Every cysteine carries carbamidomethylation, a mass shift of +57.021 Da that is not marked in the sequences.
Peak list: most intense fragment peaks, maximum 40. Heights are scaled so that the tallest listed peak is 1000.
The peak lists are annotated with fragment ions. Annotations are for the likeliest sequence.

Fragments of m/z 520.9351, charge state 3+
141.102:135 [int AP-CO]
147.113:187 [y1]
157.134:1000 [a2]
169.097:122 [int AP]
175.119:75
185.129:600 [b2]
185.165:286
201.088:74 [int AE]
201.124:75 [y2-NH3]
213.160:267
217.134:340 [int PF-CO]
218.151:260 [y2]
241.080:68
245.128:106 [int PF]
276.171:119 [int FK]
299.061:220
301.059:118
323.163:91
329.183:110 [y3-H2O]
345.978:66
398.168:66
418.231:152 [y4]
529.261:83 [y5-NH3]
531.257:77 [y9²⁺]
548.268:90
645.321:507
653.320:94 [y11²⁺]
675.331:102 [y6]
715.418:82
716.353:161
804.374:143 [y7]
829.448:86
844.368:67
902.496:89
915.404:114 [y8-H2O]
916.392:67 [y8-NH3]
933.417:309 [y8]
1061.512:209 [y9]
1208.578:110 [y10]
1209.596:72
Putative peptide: ALAPFKEEEQAEAK [0.99]
Calculated mass: 1559.7831 Da
Backbone bonds with an ion: 10 of 13
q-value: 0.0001
Protein match: Chitin synthase (MMYC01_202955, A0A175WFC6)
Residues: 810-823
Protein's organism: Madurella mycetomatis
Neutral mass: 1559.783 Da

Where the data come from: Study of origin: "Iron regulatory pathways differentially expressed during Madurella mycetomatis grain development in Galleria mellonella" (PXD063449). The sample analysed here came from Madurella mycetomatis. Sample details: strain: MM55; material: mycelia; treatment: iron limitation; time: 7 days; medium: iron-deplete yeast nitrogen base with glucose and glutamine, pH 6.5; extract: SDS lysate, FASP tryptic digest. Proteolysis: trypsin. Which instrument and fragmentation? Q Exactive and HCD.